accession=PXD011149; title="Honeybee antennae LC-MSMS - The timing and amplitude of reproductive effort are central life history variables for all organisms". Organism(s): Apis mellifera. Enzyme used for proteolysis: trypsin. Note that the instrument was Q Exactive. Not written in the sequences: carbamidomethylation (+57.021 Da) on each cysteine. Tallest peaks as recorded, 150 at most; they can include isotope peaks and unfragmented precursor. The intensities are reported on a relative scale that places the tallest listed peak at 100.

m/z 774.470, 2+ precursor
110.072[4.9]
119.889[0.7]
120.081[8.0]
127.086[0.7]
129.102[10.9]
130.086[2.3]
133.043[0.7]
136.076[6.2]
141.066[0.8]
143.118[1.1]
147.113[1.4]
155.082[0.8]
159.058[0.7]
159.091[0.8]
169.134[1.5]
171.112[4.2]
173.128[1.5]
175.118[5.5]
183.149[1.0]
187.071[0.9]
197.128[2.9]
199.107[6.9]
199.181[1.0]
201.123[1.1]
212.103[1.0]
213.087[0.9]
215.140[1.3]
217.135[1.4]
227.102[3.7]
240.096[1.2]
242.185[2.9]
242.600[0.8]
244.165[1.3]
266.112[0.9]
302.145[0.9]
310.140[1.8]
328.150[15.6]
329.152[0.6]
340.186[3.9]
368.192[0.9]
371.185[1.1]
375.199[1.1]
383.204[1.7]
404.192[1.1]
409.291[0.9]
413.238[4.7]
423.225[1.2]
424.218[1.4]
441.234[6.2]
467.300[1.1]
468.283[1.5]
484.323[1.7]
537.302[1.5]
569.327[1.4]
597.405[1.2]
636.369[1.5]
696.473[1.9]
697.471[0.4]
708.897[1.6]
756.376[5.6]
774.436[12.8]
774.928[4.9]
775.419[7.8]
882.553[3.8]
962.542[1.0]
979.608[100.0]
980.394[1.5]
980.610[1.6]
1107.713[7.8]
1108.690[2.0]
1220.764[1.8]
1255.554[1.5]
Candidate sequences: {"TPELKPWVLPVIR": "confident"}
Modifications: none; Matched intensity: 64%; Bond coverage: 9 of 12; Source protein: Aspartate aminotransferase (LOC727622, A0A7M7MV57); Taxon: Apis mellifera; Neutral mass: 1546.925 Da; Order not shown by the fragments: T1-P2, P10-I12
Interpreted peaks: 159.091 -> immonium W, 169.134 -> int PV-CO, 171.112 -> a2, 175.118 -> y1, 197.128 -> int PV, 199.107 -> b2, 227.102 -> int PE, 242.185 -> int LK, 310.140 -> b3-H2O, 328.150 -> b3, 329.152 -> b3 isotope, 340.186 -> int PEL, 383.204 -> int PWV, 413.238 -> a4, 423.225 -> b4-H2O, 441.234 -> b4, 467.300 -> y4-NH3, 468.283 -> int PELK, 484.323 -> y4, 569.327 -> b5, 597.405 -> y5, 696.473 -> y6, 697.471 -> y6 isotope, 882.553 -> y7, 979.608 -> y8, 980.610 -> y8 isotope, 1107.713 -> y9